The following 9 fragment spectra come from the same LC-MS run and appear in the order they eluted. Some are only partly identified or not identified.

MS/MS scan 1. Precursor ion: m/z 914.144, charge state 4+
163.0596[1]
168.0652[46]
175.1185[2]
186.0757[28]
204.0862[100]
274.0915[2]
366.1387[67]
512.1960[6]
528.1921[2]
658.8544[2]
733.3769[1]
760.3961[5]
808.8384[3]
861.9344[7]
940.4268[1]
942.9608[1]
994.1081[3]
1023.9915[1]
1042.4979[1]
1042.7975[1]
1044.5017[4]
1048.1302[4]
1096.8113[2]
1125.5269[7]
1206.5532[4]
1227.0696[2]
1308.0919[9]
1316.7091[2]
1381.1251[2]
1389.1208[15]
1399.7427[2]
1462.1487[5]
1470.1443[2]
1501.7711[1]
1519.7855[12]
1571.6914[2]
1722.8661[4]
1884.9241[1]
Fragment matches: nothing assigned
Interpretation: no reliable match
Measured neutral mass: 3652.547 Da

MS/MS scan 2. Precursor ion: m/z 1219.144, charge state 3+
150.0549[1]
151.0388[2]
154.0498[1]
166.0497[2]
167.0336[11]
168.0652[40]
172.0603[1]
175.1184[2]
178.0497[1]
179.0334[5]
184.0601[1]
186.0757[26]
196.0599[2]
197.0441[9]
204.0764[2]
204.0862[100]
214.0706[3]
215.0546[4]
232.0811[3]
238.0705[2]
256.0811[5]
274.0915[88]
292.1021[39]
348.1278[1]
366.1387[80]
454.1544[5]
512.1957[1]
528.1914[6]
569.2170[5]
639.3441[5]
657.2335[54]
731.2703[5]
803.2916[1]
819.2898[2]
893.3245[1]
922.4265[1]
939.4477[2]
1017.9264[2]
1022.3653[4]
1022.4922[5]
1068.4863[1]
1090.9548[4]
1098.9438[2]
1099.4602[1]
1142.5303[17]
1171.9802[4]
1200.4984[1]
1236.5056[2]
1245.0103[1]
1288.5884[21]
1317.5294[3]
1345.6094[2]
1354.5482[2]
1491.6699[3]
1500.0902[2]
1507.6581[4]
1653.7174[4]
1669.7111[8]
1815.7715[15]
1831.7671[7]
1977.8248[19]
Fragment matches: 168.0652 is HexNAc-2H2O | 175.1184 is y(1) | 186.0757 is HexNAc-H2O | 204.0862 is HexNAc | 274.0915 is NeuAc-H2O | 292.1021 is NeuAc | 366.1387 is HexHexNAc | 512.1957 is HexHexNAcFuc | 528.1914 is Hex2HexNAc | 639.3441 is y(5) | 657.2335 is HexHexNAcNeuAc | 939.4477 is Y0 | 1142.5303 is Y1 | 1288.5884 is Y1+Fuc | 1345.6094 is Y2 | 1491.6699 is Y2+Fuc | 1507.6581 is Y3 | 1669.7111 is Y4 | 1831.7671 is Y5
Interpretation: AN(HexNAc5Hex6Fuc1NeuAc2)DTSYIR
How sure: strong, 90%
Elemental formula: C143H231N19O90
Theoretical neutral mass: 3654.4083 Da
Cleavages seen: 2 of 7
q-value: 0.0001
Measured neutral mass: 3654.410 Da

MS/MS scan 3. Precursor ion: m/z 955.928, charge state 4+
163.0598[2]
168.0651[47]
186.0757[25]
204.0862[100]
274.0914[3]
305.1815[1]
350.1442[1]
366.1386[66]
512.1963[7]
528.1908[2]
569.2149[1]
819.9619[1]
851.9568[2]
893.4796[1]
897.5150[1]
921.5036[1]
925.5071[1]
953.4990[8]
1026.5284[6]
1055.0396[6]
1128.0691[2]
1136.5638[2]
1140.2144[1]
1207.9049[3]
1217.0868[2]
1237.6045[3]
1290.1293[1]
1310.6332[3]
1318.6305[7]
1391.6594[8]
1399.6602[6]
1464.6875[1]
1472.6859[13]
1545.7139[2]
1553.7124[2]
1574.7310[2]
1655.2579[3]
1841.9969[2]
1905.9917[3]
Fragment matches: nothing assigned
Interpretation: not identified
Measured neutral mass: 3819.683 Da

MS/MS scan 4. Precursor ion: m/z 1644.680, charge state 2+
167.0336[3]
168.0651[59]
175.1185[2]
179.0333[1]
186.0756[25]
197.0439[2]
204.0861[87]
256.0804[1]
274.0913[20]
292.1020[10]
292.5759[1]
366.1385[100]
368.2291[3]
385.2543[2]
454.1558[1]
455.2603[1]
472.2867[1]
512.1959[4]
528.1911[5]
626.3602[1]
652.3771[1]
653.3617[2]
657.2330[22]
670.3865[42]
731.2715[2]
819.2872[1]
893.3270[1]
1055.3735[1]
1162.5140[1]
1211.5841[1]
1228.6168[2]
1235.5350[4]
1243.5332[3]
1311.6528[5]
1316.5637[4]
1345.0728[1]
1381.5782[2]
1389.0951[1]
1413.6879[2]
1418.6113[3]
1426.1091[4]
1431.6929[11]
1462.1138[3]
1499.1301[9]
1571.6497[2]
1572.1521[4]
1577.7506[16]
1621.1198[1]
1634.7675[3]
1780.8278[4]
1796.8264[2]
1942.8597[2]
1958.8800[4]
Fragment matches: 168.0651 is HexNAc-2H2O | 175.1185 is y(1) | 186.0756 is HexNAc-H2O | 204.0861 is HexNAc | 274.0913 is NeuAc-H2O | 292.1020 is NeuAc | 366.1385 is HexHexNAc | 368.2291 is y(3)-NH3 | 385.2543 is y(3) | 455.2603 is y(4)-NH3 | 472.2867 is y(4) | 512.1959 is HexHexNAcFuc | 528.1911 is Hex2HexNAc | 652.3771 is y(6)-H2O | 653.3617 is y(6)-NH3 | 657.2330 is HexHexNAcNeuAc | 670.3865 is y(6) | 1228.6168 is Y0 | 1431.6929 is Y1 | 1577.7506 is Y1+Fuc | 1634.7675 is Y2 | 1780.8278 is Y2+Fuc | 1796.8264 is Y3 | 1958.8800 is Y4
Interpretation: EN(HexNAc4Hex5Fuc1NeuAc1)ISDPTSPLR
How sure: strong, 90%
Elemental formula: C130H214N20O77
Theoretical neutral mass: 3287.3445 Da
Cleavages seen: 4 of 10
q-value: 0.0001
Measured neutral mass: 3287.345 Da

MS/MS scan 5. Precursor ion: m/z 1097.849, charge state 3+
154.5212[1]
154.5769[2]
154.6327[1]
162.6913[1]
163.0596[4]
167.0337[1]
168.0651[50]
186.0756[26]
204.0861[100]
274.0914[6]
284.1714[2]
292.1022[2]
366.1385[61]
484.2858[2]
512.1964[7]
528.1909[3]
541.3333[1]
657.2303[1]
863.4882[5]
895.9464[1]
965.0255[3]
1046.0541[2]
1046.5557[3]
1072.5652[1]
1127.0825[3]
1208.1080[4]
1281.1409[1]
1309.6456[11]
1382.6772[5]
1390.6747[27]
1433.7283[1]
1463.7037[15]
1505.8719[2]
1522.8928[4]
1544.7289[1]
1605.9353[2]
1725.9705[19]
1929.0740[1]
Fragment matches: 168.0651 is HexNAc-2H2O | 186.0756 is HexNAc-H2O | 204.0861 is HexNAc | 284.1714 is y(2) | 366.1385 is HexHexNAc | 484.2858 is y(4) | 512.1964 is HexHexNAcFuc | 528.1909 is Hex2HexNAc | 541.3333 is b(6) | 863.4882 is Y1^2+ | 965.0255 is Y2^2+ | 1046.0541 is Y3^2+ | 1046.5557 is Y3^2+ iso1 | 1127.0825 is Y4^2+ | 1208.1080 is Y5^2+ | 1522.8928 is Y0 | 1725.9705 is Y1 | 1929.0740 is Y2
Interpretation: VVTVAALGTNISIHK, glycosylated (about 1769 Da of glycan, composition uncertain)
How sure: strong, 90%
Measured neutral mass: 3290.525 Da

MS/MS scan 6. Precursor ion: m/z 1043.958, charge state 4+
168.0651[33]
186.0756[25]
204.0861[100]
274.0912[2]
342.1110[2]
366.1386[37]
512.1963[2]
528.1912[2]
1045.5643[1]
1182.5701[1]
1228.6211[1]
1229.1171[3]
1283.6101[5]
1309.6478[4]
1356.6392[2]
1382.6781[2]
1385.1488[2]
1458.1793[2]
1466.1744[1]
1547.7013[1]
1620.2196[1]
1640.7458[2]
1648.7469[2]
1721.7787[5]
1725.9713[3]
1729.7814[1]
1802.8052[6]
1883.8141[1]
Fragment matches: nothing assigned
Interpretation: no confident match
Measured neutral mass: 4171.803 Da

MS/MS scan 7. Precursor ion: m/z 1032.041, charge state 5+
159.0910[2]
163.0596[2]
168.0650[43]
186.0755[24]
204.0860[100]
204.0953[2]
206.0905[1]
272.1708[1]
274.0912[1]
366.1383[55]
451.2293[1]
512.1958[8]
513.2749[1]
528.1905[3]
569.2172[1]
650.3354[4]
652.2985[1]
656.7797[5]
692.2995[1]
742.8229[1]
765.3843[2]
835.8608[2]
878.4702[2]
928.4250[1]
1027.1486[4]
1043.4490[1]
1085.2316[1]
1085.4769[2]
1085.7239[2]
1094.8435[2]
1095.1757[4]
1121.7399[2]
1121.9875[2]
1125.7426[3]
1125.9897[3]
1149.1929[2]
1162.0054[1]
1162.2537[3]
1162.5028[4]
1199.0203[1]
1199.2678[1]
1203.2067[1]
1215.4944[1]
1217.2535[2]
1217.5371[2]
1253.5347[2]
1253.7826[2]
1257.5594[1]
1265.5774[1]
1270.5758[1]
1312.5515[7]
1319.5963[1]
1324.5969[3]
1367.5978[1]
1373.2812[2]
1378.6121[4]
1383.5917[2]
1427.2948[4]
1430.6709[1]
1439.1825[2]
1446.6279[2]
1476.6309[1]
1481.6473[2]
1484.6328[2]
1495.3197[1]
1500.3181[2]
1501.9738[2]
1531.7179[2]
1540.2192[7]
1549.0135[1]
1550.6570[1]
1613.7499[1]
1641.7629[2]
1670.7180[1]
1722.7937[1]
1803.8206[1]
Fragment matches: 159.0910 is imm(W) | 168.0650 is HexNAc-2H2O | 186.0755 is HexNAc-H2O | 204.0860 is HexNAc | 366.1383 is HexHexNAc | 451.2293 is b(4) | 512.1958 is HexHexNAcFuc | 513.2749 is y(5) | 528.1905 is Hex2HexNAc | 650.3354 is y(6) | 652.2985 is b(7) | 656.7797 is y(12)^2+ | 692.2995 is y(13)^2+ | 742.8229 is y(14)^2+ | 765.3843 is b(8) | 835.8608 is y(15)^2+ | 878.4702 is b(9) | 928.4250 is y(8) | 1027.1486 is Y1^3+ | 1043.4490 is y(9) | 1094.8435 is Y2^3+ | 1095.1757 is Y2^3+ iso1 | 1215.4944 is y(11) | 1312.5515 is y(12) | 1383.5917 is y(13) | 1484.6328 is y(14) | 1540.2192 is Y1^2+ | 1641.7629 is Y2^2+ | 1670.7180 is y(15) | 1722.7937 is Y3^2+ | 1803.8206 is Y4^2+
Interpretation: AEIHGGSLINLTWTAPGDDYDHGTAHK carrying about 2280 Da of N-glycan of unsettled composition
How sure: strong, 90%
Measured neutral mass: 5155.169 Da

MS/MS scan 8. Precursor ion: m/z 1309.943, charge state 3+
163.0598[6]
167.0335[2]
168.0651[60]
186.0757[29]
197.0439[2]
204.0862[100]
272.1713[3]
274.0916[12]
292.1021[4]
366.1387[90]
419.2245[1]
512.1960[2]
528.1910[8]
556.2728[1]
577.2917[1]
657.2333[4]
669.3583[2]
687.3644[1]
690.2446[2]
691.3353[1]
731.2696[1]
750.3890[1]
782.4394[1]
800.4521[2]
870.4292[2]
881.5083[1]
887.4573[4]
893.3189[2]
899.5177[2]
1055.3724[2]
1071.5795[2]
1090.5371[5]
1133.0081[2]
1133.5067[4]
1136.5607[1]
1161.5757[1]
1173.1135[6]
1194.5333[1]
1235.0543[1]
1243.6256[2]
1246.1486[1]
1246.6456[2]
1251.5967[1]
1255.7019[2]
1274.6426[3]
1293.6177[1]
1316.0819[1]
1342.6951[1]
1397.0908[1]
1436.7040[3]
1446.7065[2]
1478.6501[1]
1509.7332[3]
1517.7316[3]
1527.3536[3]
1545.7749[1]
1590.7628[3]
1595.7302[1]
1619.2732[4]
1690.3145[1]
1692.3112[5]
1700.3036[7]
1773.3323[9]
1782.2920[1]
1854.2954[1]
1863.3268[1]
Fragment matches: 168.0651 is HexNAc-2H2O | 186.0757 is HexNAc-H2O | 204.0862 is HexNAc | 366.1387 is HexHexNAc | 419.2245 is y(4) | 528.1910 is Hex2HexNAc | 556.2728 is b(6)-H2O | 577.2917 is y(6) | 669.3583 is b(7)-H2O | 687.3644 is b(7) | 691.3353 is y(7) | 782.4394 is b(8)-H2O | 800.4521 is b(8) | 870.4292 is y(9)-NH3 | 881.5083 is b(9)-H2O | 887.4573 is y(9) | 899.5177 is b(9) | 1173.1135 is Y1^2+ | 1243.6256 is y(13) | 1274.6426 is Y2^2+ | 1342.6951 is y(14) | 1436.7040 is Y4^2+ | 1517.7316 is Y5^2+
Interpretation: SLTQGSLIVGDLAPVNGTSQGK with an N-glycan of about 1785 Da, composition not settled, taking the precursor as the M+1 isotope peak
How sure: strong, 90%
Measured neutral mass: 3926.807 Da

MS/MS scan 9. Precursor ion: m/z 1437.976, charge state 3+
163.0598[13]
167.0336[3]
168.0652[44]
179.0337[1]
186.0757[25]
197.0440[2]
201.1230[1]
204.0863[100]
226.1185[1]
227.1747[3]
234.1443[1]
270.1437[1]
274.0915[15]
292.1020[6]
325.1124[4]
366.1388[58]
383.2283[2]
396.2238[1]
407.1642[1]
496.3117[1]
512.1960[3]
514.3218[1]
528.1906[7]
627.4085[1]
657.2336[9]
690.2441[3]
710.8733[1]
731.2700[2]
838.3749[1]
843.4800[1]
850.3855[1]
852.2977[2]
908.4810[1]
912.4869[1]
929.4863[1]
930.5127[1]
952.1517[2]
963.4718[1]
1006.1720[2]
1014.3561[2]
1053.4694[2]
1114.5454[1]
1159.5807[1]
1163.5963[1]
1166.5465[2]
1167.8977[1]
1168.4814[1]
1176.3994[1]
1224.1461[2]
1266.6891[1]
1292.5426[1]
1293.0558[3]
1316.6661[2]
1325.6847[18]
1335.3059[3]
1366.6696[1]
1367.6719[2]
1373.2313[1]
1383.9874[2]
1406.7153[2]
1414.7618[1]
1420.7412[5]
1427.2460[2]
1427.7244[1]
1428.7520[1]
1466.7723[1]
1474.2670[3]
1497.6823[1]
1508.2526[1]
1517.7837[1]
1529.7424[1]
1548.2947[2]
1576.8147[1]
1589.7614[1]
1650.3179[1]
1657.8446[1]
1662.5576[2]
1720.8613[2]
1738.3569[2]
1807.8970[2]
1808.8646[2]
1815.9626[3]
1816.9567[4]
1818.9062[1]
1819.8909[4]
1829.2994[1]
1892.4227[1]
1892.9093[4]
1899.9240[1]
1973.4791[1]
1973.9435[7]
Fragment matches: 168.0652 is HexNAc-2H2O | 186.0757 is HexNAc-H2O | 201.1230 is int. IS | 204.0863 is HexNAc | 227.1747 is b(2) | 234.1443 is y(2) | 366.1388 is HexHexNAc | 496.3117 is b(5)-H2O | 514.3218 is b(5) | 528.1906 is Hex2HexNAc | 627.4085 is b(6) | 710.8733 is y(14)^2+ | 843.4800 is b(8) | 850.3855 is y(8) | 930.5127 is b(9) | 963.4718 is y(9) | 1163.5963 is y(11) | 1224.1461 is Y0^2+ | 1266.6891 is b(13)-H2O | 1325.6847 is Y1^2+ | 1420.7412 is y(14) | 1427.2460 is Y2^2+ | 1508.2526 is Y3^2+ | 1517.7837 is y(15)
Interpretation: LLISSLSESPASVSILSQADNTSK plus an N-glycan near 1865 Da; its composition is open
How sure: strong, 90%
Measured neutral mass: 4310.906 Da

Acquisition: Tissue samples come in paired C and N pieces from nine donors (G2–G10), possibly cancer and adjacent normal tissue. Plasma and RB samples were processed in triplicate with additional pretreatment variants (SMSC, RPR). Peptides were generated by digestion with trypsin. Fragmentation by HCD.